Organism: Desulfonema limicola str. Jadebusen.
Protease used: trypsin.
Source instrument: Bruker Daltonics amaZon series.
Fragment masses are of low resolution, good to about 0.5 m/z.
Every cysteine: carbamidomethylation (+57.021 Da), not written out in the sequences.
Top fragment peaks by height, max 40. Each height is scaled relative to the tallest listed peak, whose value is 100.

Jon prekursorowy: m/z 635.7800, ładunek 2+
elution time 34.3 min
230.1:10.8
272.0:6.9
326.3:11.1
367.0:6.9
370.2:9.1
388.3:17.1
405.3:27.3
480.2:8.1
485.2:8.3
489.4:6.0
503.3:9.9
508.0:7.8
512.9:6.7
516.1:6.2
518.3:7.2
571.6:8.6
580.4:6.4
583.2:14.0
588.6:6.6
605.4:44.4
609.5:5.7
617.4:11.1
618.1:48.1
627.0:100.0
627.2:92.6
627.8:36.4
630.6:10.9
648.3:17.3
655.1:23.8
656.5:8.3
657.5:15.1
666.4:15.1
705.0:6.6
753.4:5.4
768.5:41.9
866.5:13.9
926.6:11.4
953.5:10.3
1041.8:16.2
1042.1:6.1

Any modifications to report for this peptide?
No, none.

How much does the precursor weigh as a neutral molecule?
First m/z − 1.00728, then × 2: 1269.545 Da.

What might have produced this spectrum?
NDDGTYSISGNK - confident, 99%

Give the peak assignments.
b2: 230.1
y4-NH3: 388.3
y4: 405.3
b5-H2O: 485.2
b5: 503.3
y5: 518.3
y6-NH3: 588.6
y6: 605.4
p-H2O²⁺: 627.0
b6-H2O: 648.3
b6: 666.4
b7: 753.4
y7: 768.5
b8: 866.5
y9: 926.6
b9: 953.5
y10: 1041.8

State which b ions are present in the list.
b2, b5, b6, b7, b8 and b9.

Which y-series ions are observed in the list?
y4, y5, y6, y7, y9 and y10.